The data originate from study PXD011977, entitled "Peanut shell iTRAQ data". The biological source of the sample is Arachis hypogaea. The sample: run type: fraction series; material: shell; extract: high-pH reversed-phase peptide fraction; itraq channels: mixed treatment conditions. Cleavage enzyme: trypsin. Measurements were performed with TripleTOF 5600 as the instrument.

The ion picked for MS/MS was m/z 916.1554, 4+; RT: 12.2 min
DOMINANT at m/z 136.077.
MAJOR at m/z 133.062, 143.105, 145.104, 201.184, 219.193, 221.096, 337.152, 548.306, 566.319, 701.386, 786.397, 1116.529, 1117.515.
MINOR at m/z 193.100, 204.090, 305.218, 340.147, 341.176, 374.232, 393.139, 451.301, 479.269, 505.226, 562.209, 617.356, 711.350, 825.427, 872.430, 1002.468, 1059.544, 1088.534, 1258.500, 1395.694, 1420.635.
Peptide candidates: {"(itraq8)-SSSYGESGGYGDQGGYDK(itraq8)PSGGGGYGESGGYN": 0.60}
Interpreted peaks: 133.062 is y1, 136.077 is immonium Y, 393.139 is y4-17, 479.269 is b2, 548.306 is b3-18, 566.319 is b3, 711.350 is b4-18, 786.397 is b5, 1002.468 is b7, 1116.529 is b9, 1258.500 is y14